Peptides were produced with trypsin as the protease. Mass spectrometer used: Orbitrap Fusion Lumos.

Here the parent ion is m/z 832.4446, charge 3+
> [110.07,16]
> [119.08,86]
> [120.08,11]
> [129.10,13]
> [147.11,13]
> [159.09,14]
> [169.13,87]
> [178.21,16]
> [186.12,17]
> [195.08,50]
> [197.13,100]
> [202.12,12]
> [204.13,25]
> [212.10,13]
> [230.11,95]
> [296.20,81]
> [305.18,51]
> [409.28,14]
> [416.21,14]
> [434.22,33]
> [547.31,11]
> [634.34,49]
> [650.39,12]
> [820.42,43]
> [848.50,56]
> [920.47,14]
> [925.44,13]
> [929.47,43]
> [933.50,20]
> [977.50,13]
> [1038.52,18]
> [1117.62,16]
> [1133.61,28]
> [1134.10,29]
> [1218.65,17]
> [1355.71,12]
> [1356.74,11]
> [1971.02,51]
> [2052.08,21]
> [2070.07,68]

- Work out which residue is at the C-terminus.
  Lysine, K.

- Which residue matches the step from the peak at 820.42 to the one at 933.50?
  Delta = 113.08; match: leucine or isoleucine (L/I) (residue mass 113.08).

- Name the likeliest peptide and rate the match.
  1. TQPVVLGTASADHTALLWSIETGK (99%)

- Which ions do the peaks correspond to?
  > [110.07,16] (imm H)
> [119.08,86] (n/a)
> [120.08,11] (n/a)
> [129.10,13] (y1-H2O)
> [147.11,13] (y1)
> [159.09,14] (imm W)
> [169.13,87] (internal PV-CO)
> [178.21,16] (n/a)
> [186.12,17] (y2-H2O)
> [195.08,50] (n/a)
> [197.13,100] (internal PV)
> [202.12,12] (a2)
> [204.13,25] (y2)
> [212.10,13] (b2-H2O)
> [230.11,95] (b2)
> [296.20,81] (internal PVV)
> [305.18,51] (y3)
> [409.28,14] (internal PVVL)
> [416.21,14] (y4-H2O)
> [434.22,33] (y4)
> [547.31,11] (y5)
> [634.34,49] (y6)
> [650.39,12] (n/a)
> [820.42,43] (y7)
> [848.50,56] (n/a)
> [920.47,14] (y18-H2O++)
> [925.44,13] (n/a)
> [929.47,43] (y18++)
> [933.50,20] (y8)
> [977.50,13] (y19-NH3++)
> [1038.52,18] (n/a)
> [1117.62,16] (y10)
> [1133.61,28] (y22++)
> [1134.10,29] (n/a)
> [1218.65,17] (y11)
> [1355.71,12] (y12)
> [1356.74,11] (n/a)
> [1971.02,51] (y19)
> [2052.08,21] (y20-H2O)
> [2070.07,68] (y20)

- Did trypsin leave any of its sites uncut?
  No missed sites.

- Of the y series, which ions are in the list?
  y1, y2, y3, y4, y5, y6, y7, y8, y10, y11, y12, y18, y19, y20 and y22.